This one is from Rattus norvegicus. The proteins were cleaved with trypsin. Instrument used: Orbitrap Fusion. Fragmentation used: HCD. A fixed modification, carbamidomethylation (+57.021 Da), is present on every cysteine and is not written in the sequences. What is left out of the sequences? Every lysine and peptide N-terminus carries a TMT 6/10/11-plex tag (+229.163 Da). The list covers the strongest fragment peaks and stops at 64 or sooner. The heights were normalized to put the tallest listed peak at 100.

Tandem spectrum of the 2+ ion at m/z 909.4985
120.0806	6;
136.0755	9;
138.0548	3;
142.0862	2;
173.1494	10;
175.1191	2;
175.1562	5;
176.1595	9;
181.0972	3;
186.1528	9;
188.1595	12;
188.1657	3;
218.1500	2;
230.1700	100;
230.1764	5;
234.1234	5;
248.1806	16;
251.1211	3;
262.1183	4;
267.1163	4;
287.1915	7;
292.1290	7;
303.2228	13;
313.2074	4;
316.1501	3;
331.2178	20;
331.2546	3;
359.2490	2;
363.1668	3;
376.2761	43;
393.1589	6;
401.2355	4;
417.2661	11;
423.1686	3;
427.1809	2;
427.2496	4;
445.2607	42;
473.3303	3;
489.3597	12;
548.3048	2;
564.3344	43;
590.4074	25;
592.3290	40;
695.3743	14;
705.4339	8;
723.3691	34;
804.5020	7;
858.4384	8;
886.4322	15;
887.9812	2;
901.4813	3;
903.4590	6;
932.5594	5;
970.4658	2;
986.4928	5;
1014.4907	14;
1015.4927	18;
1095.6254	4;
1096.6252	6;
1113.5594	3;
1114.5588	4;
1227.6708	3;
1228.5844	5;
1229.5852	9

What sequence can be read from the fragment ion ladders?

Precursor record: m/z 909.4985 | charge 2+ | neutral mass 1816.982 Da.

y series (read from the C-terminus; start 19.018, water plus a proton):
y1 376.2761: +357.2583 = K(+229.16)
y2 489.3597: +113.0836 = L/I
y3 590.4074: +101.0477 = T
y4 705.4339: +115.0265 = D
y5 804.5020: +99.0681 = V
y6 932.5594: +128.0574 = Q
y7 1095.6254: +163.0660 = Y
Delta (MH+ - last y): 722.36 = residues not identified by this step

b series from the N-terminal end, starting value H+ (1.007):
b1 331.2178: +330.2105 = T with the terminal +229.16
b2 445.2607: +114.0429 = N
b3 592.3290: +147.0683 = F
b4 723.3691: +131.0401 = M
b5 886.4322: +163.0631 = Y
b6 1014.4907: +128.0585 = Q
b7 1113.5594: +99.0687 = V
b8 1228.5844: +115.0250 = D
What remains between the final b ion and the whole peptide (MH+, less water)? 571.39 = residues not identified by this step

The sequence assigned to this spectrum is TNFMYQVDTLK, and its computed mass is 1816.980 Da. The masses do not tell L from I, so that choice is not read from the ladders.

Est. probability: 99%
Explained peaks:
imm(F) 120.0806
imm(Y) 136.0755
whole tag 230.1700
internal NF-CO 234.1234
internal NF 262.1183
internal YQ 292.1290
a1 303.2228
internal VDT 316.1501
b1 331.2178
y1-NH3 359.2490
y1 376.2761
internal NFM 393.1589
a2 417.2661
internal MYQ 423.1686
b2-H2O 427.2496
b2 445.2607
y2 489.3597
a3 564.3344
y3 590.4074
b3 592.3290
a4 695.3743
y4 705.4339
b4 723.3691
y5 804.5020
a5 858.4384
b5 886.4322
y6 932.5594
a6 986.4928
b6 1014.4907
y7 1095.6254
b7 1113.5594
b7 isotope 1114.5588
b8 1228.5844